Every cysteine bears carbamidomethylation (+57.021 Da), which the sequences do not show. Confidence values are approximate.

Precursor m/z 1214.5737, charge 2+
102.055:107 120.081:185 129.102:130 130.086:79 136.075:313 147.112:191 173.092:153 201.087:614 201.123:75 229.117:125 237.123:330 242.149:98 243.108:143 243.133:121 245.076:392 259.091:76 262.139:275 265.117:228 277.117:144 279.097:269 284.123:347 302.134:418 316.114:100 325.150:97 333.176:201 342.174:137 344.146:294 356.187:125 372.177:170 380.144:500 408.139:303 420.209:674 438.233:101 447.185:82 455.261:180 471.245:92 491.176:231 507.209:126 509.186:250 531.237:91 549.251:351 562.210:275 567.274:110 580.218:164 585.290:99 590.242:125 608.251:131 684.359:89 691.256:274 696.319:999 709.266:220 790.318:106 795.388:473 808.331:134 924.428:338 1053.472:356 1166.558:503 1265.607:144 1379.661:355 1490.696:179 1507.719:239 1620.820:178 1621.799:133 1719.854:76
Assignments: y(1) at 147.112 | y(2) at 262.139 | y(3) at 333.176 | y(4) at 420.209 | y(5) at 549.251 | y(6) at 696.319 | y(7) at 795.388 | y(8) at 924.428 | y(9) at 1053.472 | y(10) at 1166.558 | y(12) at 1379.661 | y(13) at 1507.719 | y(14) at 1620.820 | b(2) at 201.087 | b(3) at 302.134 | b(5) at 580.218 | b(6) at 709.266 | b(7) at 808.331 | y(1)-H2O at 129.102 | y(1)-NH3 at 130.086 | y(5)-H2O at 531.237 | y(13)-NH3 at 1490.696 | b(3)-H2O at 284.123 | b(4)-H2O at 447.185 | b(5)-H2O at 562.210 | b(6)-H2O at 691.256 | b(7)-H2O at 790.318 | a(2) at 173.092 | int EV-CO at 201.123 | int EV at 229.117 | int TY-CO at 237.123 | int IQ at 242.149 | int QN at 243.108 | int LE at 243.133 | int DE at 245.076 | int EE at 259.091 | int TY at 265.117 | int FE at 277.117 | int YD at 279.097 | int QNV at 342.174 | int DEV at 344.146 | int LEE at 372.177 | int TYD at 380.144 | int YDE at 408.139 | int VIQN at 455.261 | int VLEE at 471.245 | int YDEV at 507.209 | int ETYD at 509.186 | imm E at 102.055 | imm F at 120.081 | imm Y at 136.075
Potential peptides:
1. AETYDEVIQNVLEEVFESADK, 99%
Explained intensity: 89%
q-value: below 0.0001
Protein: Trigger factor (tig, A0AA87TGH7)
Residues the ladder does not order: A1-E2, Y4-D5, N10-V11

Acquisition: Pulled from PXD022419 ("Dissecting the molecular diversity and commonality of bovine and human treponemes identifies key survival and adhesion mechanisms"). Conditions of this sample: material: cell pellet. Proteolysis was carried out with trypsin. MS/MS acquired on Q Exactive.